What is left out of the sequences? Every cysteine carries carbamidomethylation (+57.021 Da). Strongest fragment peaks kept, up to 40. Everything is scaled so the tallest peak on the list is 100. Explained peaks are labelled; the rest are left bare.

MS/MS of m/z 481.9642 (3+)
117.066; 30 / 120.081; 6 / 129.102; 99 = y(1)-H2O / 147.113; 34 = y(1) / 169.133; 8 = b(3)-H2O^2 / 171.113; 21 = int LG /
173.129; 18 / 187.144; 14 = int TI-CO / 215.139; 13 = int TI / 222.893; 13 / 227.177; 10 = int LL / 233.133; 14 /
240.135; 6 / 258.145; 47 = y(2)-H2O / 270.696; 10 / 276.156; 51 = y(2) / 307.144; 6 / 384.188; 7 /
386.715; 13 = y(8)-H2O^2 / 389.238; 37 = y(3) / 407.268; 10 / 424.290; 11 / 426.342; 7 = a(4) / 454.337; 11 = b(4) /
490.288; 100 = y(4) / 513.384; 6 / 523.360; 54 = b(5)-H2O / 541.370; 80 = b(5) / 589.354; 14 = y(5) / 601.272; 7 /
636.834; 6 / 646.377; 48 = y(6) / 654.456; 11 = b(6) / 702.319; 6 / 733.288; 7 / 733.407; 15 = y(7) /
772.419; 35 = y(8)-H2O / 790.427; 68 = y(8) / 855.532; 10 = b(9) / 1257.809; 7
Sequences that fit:
1) KLLVSLGSGVTIEK (confident)
Modifications: none
Chemical formula: C65H118N16O20
Theoretical neutral mass: 1442.8708 Da
Mass error: -0.0 ppm
Intensity explained: 82%
Bond coverage: 10 of 13
From protein: Prefoldin subunit alpha (pfdA, A0A060HV45)
Residues: 113-126
Organism: Nitrososphaera viennensis
Precursor neutral mass: 1442.871 Da
Residues the ladder does not order: K1-V4

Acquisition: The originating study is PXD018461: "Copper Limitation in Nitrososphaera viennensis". Organism of origin: Nitrososphaera viennensis EN76. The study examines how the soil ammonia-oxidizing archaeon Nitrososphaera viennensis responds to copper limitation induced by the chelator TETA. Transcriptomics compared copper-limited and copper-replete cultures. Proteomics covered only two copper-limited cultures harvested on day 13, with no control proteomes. The proteins were cleaved with trypsin. Instrument: Q Exactive Plus. Multiply charged fragments may be listed at their singly charged m/z, since the data were charge-deconvoluted.